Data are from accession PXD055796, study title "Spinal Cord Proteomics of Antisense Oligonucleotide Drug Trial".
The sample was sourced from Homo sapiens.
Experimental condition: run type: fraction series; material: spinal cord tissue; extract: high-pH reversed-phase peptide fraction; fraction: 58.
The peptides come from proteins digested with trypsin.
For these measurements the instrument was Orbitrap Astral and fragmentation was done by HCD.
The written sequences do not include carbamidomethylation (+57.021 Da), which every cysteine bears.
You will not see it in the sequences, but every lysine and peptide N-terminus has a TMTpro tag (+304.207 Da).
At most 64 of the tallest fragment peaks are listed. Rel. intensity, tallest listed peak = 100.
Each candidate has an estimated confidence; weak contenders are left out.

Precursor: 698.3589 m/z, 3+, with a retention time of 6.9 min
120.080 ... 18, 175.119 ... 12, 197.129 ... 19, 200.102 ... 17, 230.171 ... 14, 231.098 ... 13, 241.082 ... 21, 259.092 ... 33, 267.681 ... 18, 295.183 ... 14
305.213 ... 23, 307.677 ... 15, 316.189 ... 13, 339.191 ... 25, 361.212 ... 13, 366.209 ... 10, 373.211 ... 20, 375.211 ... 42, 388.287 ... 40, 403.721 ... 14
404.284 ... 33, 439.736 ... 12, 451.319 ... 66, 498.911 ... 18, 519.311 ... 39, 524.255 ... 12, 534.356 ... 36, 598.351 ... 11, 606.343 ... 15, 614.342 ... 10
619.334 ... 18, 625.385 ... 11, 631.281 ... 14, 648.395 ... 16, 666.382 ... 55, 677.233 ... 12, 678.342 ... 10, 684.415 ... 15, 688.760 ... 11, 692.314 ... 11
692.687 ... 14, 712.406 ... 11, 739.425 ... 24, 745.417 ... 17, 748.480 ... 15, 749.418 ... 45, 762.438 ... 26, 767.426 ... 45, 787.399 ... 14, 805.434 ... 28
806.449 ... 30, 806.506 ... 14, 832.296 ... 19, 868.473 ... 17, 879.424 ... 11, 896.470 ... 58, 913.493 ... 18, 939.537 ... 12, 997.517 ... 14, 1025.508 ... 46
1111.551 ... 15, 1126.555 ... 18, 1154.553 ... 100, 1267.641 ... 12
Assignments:
- 451.32: y1 +K
- 598.35: y2 +M[+15.9949]
- 712.41: y3 +N
- 939.54: y5 +IN
- 404.28: b1 +V
- 519.31: b2 +D
- 666.38: b3 +F
- 767.43: b4 +T
- 896.47: b5 +E
- 1025.51: b6 +E
- 1154.55: b7 +E
- 1267.64: b8 +I
- 534.36: y2-CH4SO
- 749.42: b4-H2O
- 868.47: a5
- 997.52: a6
- 1126.56: a7
- 692.69: precursor-NH3³⁺
- 120.08: immonium F
- 305.21: tag ion
Putative peptide: VDFTEEEINNM[+15.9949]K, 99%
Mods: oxidation on M11
Molecular formula: C78[13C]14H147N17[15N]4O31S
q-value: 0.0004
From protein: Ras GTPase-activating-like protein IQGAP1 (IQGAP1, P46940)
Species: Homo sapiens